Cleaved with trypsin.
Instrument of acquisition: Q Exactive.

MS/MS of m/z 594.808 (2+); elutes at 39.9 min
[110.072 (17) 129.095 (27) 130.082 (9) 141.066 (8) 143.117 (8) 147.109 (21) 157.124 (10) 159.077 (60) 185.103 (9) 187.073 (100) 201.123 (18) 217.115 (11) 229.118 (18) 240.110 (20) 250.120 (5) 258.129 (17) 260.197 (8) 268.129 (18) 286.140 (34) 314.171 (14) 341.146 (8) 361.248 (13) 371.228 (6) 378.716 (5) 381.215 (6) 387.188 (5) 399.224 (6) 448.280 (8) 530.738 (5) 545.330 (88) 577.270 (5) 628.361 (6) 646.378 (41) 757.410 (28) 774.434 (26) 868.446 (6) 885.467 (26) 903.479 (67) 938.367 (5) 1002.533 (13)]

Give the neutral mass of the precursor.
1187.601 Da, obtained as 2 × (m/z − 1.00728).

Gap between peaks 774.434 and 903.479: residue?
The separation is 129.045, consistent with glutamate (E) at residue mass 129.043.

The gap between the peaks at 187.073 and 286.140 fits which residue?
A residue mass of 99.068, that of valine (V), matches the observed gap of 99.067.

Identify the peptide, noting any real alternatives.
  DAVEQTPSTLK - firm

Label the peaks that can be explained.
260.197,y2
361.248,y3
448.280,y4
545.330,y5
646.378,y6
774.434,y7
903.479,y8
187.073,b2
286.140,b3
628.361,y6-H2O
757.410,y7-NH3
378.716,y7-H2O^2+
885.467,y8-H2O
268.129,b3-H2O
159.077,a2
201.123,int(VE-CO)
229.118,int(VE)
387.188,int(TPST)
399.224,int(PSTL)

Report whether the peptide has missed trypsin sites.
Missed sites: 0.

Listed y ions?
y2, y3, y4, y5, y6, y7 and y8.

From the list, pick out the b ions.
b2 and b3.

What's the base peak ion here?
The peak at m/z 187.073 is b2: the first 2 residues (DA), charge 1+.